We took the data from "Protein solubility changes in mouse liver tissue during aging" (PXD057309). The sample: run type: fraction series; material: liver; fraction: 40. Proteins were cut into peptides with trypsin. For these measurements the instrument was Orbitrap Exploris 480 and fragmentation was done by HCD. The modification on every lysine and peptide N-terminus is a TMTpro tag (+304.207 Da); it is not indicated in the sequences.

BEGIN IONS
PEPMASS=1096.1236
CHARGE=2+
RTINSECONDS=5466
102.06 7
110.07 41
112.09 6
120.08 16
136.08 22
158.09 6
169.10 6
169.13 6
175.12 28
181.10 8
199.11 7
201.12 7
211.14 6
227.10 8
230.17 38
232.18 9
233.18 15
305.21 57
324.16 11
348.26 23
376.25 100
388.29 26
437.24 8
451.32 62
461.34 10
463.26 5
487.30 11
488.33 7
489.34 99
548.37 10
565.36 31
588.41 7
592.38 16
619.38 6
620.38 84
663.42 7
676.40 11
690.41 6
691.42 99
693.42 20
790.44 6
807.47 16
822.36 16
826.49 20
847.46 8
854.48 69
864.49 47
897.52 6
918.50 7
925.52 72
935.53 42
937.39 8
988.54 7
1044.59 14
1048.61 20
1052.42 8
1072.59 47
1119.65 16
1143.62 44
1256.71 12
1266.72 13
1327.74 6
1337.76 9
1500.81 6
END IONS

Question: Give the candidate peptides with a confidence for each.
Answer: ALMAYAFALAGNQNK
Assignment confidence: very high
Not ruled out: -

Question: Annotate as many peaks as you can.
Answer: 120.08 Imm-F | 136.08 Imm-Y | 305.21 intact tag | 348.26 a1 | 376.25 b1 | 451.32 y1 | 461.34 a2 | 489.34 b2 | 565.36 y2 | 592.38 a3 | 620.38 b3 | 663.42 a4 | 676.40 y3-NH3 | 691.42 b4 | 693.42 y3 | 790.44 y4-NH3 | 807.47 y4 | 826.49 a5 | 847.46 y5-NH3 | 854.48 b5 | 864.49 y5 | 897.52 a6 | 918.50 y6-NH3 | 925.52 b6 | 935.53 y6 | 1044.59 a7 | 1048.61 y7 | 1072.59 b7 | 1119.65 y8 | 1143.62 b8 | 1256.71 b9 | 1266.72 y9 | 1327.74 b10 | 1337.76 y10 | 1500.81 y11

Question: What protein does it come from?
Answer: Murinoglobulin-1 (Mug1, P28665), residues 1150 to 1164.

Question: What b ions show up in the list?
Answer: b1, b2, b3, b4, b5, b6, b7, b8, b9 and b10.

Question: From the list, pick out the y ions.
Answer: y1, y2, y3, y4, y5, y6, y7, y8, y9, y10 and y11.

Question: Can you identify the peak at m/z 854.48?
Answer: m/z 854.48 = b5; the first 5 residues (ALMAY), charge 1+.